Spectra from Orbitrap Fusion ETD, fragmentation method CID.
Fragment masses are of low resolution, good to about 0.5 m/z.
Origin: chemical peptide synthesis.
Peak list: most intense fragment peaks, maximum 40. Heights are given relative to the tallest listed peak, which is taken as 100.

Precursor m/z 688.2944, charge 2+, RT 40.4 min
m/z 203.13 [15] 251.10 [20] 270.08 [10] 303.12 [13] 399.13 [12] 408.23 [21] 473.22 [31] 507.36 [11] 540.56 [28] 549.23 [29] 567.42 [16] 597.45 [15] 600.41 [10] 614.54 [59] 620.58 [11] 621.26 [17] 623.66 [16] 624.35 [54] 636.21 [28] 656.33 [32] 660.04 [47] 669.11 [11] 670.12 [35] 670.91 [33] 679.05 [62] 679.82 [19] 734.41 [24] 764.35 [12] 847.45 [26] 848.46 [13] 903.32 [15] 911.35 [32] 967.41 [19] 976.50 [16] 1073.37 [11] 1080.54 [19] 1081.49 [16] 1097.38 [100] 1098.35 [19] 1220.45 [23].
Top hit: FMGEM(ox)QYGLFH - 0.99
Elemental formula: C63H86N14O17S2
Monoisotopic mass: 1374.5737 Da
Precursor error: +0.4 ppm
Intensity explained: 47%
Backbone bonds with an ion: 8 of 10
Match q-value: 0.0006
Measured neutral mass: 1374.574 Da
Cleavage: one end was not made by the enzyme
Peak annotations:
m/z 203.13 [15][?] 251.10 [20][a2] 270.08 [10][?] 303.12 [13][y2] 399.13 [12][y3-NH3] 408.23 [21][?] 473.22 [31][y4] 507.36 [11][?] 540.56 [28][?] 549.23 [29][y9++] 567.42 [16][?] 597.45 [15][?] 600.41 [10][?] 614.54 [59][y10++] 620.58 [11][?] 621.26 [17][?] 623.66 [16][?] 624.35 [54][?] 636.21 [28][y5] 656.33 [32][?] 660.04 [47][?] 669.11 [11][?] 670.12 [35][?] 670.91 [33][?] 679.05 [62][parent-H2O++] 679.82 [19][?] 734.41 [24][?] 764.35 [12][y6] 847.45 [26][?] 848.46 [13][?] 903.32 [15][b7] 911.35 [32][y7] 967.41 [19][?] 976.50 [16][?] 1073.37 [11][b9] 1080.54 [19][?] 1081.49 [16][?] 1097.38 [100][y9] 1098.35 [19][y9 iso1] 1220.45 [23][b10].